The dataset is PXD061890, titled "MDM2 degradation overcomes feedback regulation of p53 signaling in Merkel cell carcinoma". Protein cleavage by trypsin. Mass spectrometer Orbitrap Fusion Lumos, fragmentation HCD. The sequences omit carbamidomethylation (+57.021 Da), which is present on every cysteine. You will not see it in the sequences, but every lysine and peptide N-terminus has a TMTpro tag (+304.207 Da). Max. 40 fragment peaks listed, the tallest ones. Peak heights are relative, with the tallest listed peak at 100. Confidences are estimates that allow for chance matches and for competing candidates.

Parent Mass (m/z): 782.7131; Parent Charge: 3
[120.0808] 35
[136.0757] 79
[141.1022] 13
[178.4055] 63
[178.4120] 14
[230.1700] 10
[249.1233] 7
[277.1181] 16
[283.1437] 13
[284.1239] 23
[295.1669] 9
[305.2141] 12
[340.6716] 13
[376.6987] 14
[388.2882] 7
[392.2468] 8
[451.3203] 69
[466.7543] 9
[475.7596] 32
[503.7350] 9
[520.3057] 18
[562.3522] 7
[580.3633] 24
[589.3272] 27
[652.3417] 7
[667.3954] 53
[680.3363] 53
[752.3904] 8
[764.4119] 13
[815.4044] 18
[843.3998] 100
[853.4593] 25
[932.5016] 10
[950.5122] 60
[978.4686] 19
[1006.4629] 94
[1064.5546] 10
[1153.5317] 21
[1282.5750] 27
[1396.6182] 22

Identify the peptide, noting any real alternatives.
SQCYYFENPADSEK 99%

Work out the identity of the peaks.
843.3998 [b4] | 1006.4629 [b5] | 136.0757 [Imm-Y] | 451.3203 [y1] | 950.5122 [y6] | 667.3954 [y3] | 680.3363 [b3] | 120.0808 [Imm-F] | 475.7596 [y6++] | 1282.5750 [b7] | 853.4593 [y5] | 580.3633 [y2] | 284.1239 [internal PAD] | 1396.6182 [b8] | 1153.5317 [b6] | 978.4686 [a5] | 815.4044 [a4] | 520.3057 [b2] | 277.1181 [internal FE] | 764.4119 [y4-H2O] | 305.2141 [tag ion] | 1064.5546 [y7] | 932.5016 [y6-H2O] | 466.7543 [y6-H2O++] | 392.2468 [b1] | 562.3522 [y2-H2O] | 249.1233 [internal FE-CO] | 652.3417 [a3]

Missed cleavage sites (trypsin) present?
It has none.

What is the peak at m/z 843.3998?
You are looking at b4 at m/z 843.3998, which corresponds to the first 4 residues (SQCY), charge 1+.